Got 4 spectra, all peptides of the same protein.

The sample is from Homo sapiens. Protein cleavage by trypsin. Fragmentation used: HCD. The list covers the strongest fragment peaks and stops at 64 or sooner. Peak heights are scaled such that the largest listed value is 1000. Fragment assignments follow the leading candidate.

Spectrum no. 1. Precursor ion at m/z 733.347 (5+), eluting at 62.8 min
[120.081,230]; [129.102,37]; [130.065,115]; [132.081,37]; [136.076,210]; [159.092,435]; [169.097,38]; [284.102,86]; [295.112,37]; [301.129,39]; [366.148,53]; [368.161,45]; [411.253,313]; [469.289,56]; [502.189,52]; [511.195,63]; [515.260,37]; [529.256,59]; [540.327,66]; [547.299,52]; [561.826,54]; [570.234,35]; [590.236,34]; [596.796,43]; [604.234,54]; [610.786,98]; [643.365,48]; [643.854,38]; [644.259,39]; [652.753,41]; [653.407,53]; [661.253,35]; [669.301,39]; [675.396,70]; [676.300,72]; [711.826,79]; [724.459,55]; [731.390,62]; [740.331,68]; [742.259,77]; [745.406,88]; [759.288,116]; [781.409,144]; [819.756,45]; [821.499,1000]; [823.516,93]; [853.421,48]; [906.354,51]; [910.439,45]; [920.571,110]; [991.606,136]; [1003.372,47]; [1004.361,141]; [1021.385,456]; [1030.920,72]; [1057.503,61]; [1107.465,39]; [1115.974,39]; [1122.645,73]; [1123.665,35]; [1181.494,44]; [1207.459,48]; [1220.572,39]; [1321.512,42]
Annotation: 469.29 [y4] | 540.33 [y5 +A] | 653.41 [y6 +L] | 724.46 [y7 +A] | 821.50 [y8 +P] | 411.25 [y8^2] | 920.57 [y9 +V] | 991.61 [y10 +A] | 1122.65 [y11 +M] | 561.83 [y11^2] | 643.37 [y12^2 +Y] | 745.41 [y14^2 +GF] | 781.41 [y22^3] | 644.26 [b5] | 759.29 [b6 +D] | 906.35 [b7 +F] | 1021.39 [b8 +D] | 511.20 [b8^2] | 1207.46 [b9 +W] | 604.23 [b9^2] | 1321.51 [b10 +N] | 661.25 [b10^2] | 1030.92 [b17^2] | 1115.97 [b19^2 +IG] | 129.10 [y1-H2O] | 742.26 [b6-NH3] | 1003.37 [b8-H2O] | 1004.36 [b8-NH3] | 502.19 [b8-H2O^2] | 652.75 [b10-NH3^2] | 1107.47 [b19-NH3^2] | 169.10 [internal PA] | 295.11 [internal YM] | 301.13 [internal WN] | 366.15 [internal YMA] | 368.16 [internal GFY] | 547.30 [internal PALAGH] | 120.08 [F immonium] | 136.08 [Y immonium] | 159.09 [W immonium]
Best match: QDREDDFDWNPADRDNAIGFYMAVPALAGHKK (99%)

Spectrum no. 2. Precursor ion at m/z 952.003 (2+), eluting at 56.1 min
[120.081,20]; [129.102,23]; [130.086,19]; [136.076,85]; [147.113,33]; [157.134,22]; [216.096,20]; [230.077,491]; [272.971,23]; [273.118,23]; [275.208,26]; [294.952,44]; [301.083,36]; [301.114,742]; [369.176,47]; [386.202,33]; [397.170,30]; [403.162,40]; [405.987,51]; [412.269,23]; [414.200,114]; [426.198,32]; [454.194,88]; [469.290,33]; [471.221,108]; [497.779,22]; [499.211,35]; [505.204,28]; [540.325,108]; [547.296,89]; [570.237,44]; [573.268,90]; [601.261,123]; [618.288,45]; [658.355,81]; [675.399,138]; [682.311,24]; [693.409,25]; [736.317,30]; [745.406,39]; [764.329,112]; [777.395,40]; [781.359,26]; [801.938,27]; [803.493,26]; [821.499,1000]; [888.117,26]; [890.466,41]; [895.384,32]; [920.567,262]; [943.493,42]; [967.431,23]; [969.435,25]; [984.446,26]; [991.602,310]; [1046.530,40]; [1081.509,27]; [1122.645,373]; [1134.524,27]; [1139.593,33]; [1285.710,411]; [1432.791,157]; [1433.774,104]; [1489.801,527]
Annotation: 147.11 [y1 +K] | 275.21 [y2 +K] | 412.27 [y3 +H] | 469.29 [y4 +G] | 540.33 [y5 +A] | 821.50 [y8 +PAL] | 920.57 [y9 +V] | 991.60 [y10 +A] | 1122.65 [y11 +M] | 1285.71 [y12 +Y] | 1432.79 [y13 +F] | 1489.80 [y14 +G] | 745.41 [y14^2] | 801.94 [y15^2 +I] | 230.08 [b2 +DN] | 301.11 [b3 +A] | 414.20 [b4 +I] | 471.22 [b5 +G] | 618.29 [b6 +F] | 781.36 [b7 +Y] | 129.10 [y1-H2O] | 130.09 [y1-NH3] | 397.17 [b4-NH3] | 454.19 [b5-NH3] | 601.26 [b6-NH3] | 764.33 [b7-NH3] | 273.12 [a3] | 386.20 [a4] | 943.49 [prec-NH3^2] | 547.30 [internal PALAGH] | 120.08 [F immonium] | 136.08 [Y immonium]
Best match: DNAIGFYMAVPALAGHKK (99%)

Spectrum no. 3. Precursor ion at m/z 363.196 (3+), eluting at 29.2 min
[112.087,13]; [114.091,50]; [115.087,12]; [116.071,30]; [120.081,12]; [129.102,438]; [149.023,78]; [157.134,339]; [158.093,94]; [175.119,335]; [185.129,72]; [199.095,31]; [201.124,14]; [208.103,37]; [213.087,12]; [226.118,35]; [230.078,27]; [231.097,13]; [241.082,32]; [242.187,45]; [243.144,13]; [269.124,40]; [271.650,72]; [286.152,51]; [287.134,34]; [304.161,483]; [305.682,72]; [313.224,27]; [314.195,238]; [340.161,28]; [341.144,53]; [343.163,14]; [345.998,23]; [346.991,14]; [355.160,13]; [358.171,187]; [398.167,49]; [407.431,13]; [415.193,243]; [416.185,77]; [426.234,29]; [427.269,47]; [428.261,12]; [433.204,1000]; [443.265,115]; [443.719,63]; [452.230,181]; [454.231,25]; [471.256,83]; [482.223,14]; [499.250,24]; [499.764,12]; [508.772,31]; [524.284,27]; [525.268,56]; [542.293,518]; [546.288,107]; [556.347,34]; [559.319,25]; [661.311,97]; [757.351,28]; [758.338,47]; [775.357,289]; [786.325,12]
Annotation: 175.12 [y1 +R] | 304.16 [y2 +E] | 433.20 [y3 +E] | 546.29 [y4 +I] | 661.31 [y5 +D] | 775.36 [y6 +N] | 452.23 [y7^2 +K] | 508.77 [y8^2 +L] | 185.13 [b2 +AL] | 313.22 [b3 +K] | 427.27 [b4 +N] | 542.29 [b5 +D] | 271.65 [b5^2] | 158.09 [y1-NH3] | 286.15 [y2-H2O] | 287.13 [y2-NH3] | 415.19 [y3-H2O] | 208.10 [y3-H2O^2] | 757.35 [y6-H2O] | 758.34 [y6-NH3] | 443.72 [y7-NH3^2] | 499.76 [y8-H2O^2] | 524.28 [b5-H2O] | 525.27 [b5-NH3] | 157.13 [a2] | 230.08 [internal ND] | 242.19 [internal LK] | 243.14 [internal KN] | 343.16 [internal NDI] | 358.17 [internal KND] | 471.26 [internal LKND] | 112.09 [R-NH3 immonium]
Best match: ALKNDIEER (99%)

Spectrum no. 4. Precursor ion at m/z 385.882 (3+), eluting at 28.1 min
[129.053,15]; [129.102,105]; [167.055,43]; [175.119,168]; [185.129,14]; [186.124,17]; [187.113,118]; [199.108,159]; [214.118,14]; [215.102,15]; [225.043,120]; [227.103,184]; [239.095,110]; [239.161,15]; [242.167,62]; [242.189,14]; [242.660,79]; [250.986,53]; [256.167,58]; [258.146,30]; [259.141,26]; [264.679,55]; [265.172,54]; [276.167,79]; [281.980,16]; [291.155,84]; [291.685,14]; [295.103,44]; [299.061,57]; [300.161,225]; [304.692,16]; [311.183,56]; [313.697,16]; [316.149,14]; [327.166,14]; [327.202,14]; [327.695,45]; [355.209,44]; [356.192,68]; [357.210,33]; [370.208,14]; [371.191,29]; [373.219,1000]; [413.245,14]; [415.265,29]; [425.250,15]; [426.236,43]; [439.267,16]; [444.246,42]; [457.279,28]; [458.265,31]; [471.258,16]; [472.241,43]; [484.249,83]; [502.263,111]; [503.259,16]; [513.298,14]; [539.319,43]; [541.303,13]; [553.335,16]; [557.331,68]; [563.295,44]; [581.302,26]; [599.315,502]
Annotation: 175.12 [y1 +R] | 276.17 [y2 +T] | 373.22 [y3 +P] | 187.11 [y3^2] | 502.26 [y4 +E] | 599.32 [y5 +P] | 300.16 [y5^2] | 242.19 [b2 +IK] | 357.21 [b3 +N[+0.9840]] | 557.33 [b5 +VT] | 327.70 [b6^2 +P] | 259.14 [y2-NH3] | 355.21 [y3-H2O] | 356.19 [y3-NH3] | 484.25 [y4-H2O] | 581.30 [y5-H2O] | 291.16 [y5-H2O^2] | 539.32 [b5-H2O] | 199.11 [internal TP] | 215.10 [internal N[+0.9840]V] | 227.10 [internal PE] | 316.15 [internal N[+0.9840]VT] | 444.25 [internal KN[+0.9840]VT]
Best match: IKN[+0.9840]VTPEPTR (99%)

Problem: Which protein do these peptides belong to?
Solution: Epidermal growth factor-like protein 6 (EGFL6, Q8IUX8).

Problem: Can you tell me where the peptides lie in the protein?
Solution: IKNVTPEPTR (296-305), ALKNDIEER (352-360), QDREDDFDWNPADRDNAIGFYMAVPALAGHKK (413-444), DNAIGFYMAVPALAGHKK (427-444).

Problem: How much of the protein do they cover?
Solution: A total of 51 of 553 residues (9%).